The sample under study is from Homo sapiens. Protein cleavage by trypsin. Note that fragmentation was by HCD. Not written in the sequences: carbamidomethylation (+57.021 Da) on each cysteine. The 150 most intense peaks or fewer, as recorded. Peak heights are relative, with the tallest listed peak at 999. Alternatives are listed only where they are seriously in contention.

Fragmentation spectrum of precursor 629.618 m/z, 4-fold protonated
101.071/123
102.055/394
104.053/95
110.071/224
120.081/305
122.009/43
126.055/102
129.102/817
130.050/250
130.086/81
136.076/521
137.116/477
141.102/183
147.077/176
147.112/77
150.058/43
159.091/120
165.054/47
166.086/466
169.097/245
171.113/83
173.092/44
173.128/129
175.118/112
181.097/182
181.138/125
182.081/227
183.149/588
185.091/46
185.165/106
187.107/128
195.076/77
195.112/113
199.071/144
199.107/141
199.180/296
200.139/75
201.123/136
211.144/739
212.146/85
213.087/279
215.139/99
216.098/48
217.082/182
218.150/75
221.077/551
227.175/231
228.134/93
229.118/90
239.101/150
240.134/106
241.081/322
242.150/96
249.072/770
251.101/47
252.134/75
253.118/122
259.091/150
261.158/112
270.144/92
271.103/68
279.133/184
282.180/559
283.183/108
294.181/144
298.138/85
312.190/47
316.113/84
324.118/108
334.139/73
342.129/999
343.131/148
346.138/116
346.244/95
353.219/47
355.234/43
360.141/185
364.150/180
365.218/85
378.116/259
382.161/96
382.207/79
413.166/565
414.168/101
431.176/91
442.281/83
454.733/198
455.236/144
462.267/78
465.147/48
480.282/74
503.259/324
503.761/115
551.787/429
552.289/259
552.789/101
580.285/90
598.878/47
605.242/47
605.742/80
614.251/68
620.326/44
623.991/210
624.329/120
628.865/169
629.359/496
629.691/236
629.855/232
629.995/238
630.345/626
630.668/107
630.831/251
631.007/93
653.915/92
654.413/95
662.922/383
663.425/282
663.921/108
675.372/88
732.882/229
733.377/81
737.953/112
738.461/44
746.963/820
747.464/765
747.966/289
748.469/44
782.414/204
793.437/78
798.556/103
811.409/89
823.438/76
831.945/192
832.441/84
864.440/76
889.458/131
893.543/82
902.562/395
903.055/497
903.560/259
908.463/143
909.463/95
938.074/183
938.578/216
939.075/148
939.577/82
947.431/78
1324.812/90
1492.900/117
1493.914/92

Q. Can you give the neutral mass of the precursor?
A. 2514.443 Da, where the mass equals 4 times (m/z − 1.00728).

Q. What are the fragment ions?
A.
102.055 a1
129.102 y1-H2O
130.050 b1
130.086 y1-NH3
147.112 y1
200.139 y2-H2O
201.123 y2-NH3
218.150 y2
240.134 internal-APA
241.081 b2-H2O
252.134 internal-TAP-H2O
259.091 b2
270.144 internal-TAP
282.180 internal-APL
283.183 internal-APL isotope
294.181 internal-PTI-H2O
298.138 internal-PAE
312.190 internal-PTI
342.129 b3-H2O
343.131 b3-H2O isotope
346.244 y3
353.219 internal-APLA
360.141 b3
413.166 b4-H2O
414.168 b4-H2O isotope
431.176 b4
442.281 y12+++
480.282 internal-PLAPT
653.915 y12-H2O++
654.413 y12-NH3++
662.922 y12++
663.425 y12++ isotope
663.921 y12++ 2nd isotope
737.953 y14-H2O++
738.461 y14-H2O++ isotope
746.963 y14++
747.464 y14++ isotope
747.966 y14++ 2nd isotope
748.469 y14++ 3rd isotope
798.556 y7
893.543 y17-H2O++
902.562 y17++
938.074 y18++
938.578 y18++ isotope
939.075 y18++ 2nd isotope
939.577 y18++ 3rd isotope

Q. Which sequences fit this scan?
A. (ac)-SETAPLAPTIPAPAEKTPVKKKAK
Estimated confidence: 99%
Competing matches: none close

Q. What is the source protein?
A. Histone H1.3 (H1-3, P16402), residues 2 to 25.